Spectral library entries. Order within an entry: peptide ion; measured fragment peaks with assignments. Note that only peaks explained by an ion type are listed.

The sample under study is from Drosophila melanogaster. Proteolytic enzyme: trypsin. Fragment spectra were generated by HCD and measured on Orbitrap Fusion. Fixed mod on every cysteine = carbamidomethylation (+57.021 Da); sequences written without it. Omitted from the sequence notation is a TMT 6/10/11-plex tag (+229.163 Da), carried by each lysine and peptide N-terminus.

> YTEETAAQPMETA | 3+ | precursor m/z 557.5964
BEGIN PEAKS
173.092 351 [y2-H2O]
191.102 762 [y2]
200.103 200 [internal AQ]
201.105 771 [internal PM-CO]
229.100 577 [internal PM]
230.170 598 [intact tag]
261.090 205 [internal ME]
302.134 159 [y3-H2O]
340.132 143 [internal PME-H2O]
358.143 505 [internal PME]
393.233 317 [b1]
459.191 129 [internal PMET]
476.270 195 [b2-H2O]
494.281 473 [b2]
530.228 169 [y5-H2O]
595.329 219 [a3]
623.323 950 [b3]
724.370 334 [a4]
752.366 999 [b4]
825.419 180 [a5]
835.403 796 [b5-H2O]
853.413 636 [b5]
896.458 152 [a6]
906.439 191 [b6-H2O]
924.451 545 [b6]
977.477 171 [b7-H2O]
995.487 331 [b7]
1123.545 200 [b8]
END PEAKS
Confidence: 0.99

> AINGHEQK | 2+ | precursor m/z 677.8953
BEGIN PEAKS
230.170 999 [intact tag]
273.212 153 [a1]
301.206 330 [b1]
376.276 197 [y1]
414.292 200 [b2]
504.336 173 [y2]
528.334 250 [b3]
585.357 152 [b4]
669.383 247 [p-NH3^2]
722.413 178 [b5]
941.498 547 [y6]
1054.582 182 [y7]
END PEAKS
Confidence: 0.99